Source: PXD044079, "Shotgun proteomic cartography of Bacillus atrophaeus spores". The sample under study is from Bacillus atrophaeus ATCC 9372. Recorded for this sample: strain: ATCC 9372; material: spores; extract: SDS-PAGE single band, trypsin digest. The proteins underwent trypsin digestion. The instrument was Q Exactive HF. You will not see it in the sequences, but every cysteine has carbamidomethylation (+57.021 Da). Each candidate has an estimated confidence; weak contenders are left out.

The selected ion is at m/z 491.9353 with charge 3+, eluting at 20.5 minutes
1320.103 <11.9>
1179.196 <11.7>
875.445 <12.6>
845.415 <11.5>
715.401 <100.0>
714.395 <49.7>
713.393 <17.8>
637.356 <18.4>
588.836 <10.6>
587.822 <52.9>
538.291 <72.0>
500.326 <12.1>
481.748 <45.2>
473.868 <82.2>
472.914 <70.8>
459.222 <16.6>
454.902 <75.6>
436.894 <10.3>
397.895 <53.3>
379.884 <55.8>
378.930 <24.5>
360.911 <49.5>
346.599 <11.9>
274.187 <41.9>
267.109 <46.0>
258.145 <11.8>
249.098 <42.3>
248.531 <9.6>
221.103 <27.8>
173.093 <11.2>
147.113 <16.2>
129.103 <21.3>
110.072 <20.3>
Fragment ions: {"y1-18": 129.103, "y1": 147.113, "a2": 173.093, "y2-18": 258.145, "y8^2": 481.748, "y9^2": 538.291, "y10^2": 587.822, "y11^2": 637.356, "y7": 875.445}
Match: EAVVLSGKEREEK
P(correct): 99%
Monoisotopic mass: 1472.7835 Da
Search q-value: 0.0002
Protein match: cysteine desulfurase (BATR1942_11480, A0ABN3ZG14)
Protein positions: 248-260
Species: Bacillus atrophaeus
Order taken from the database: E1-A2, G7-E12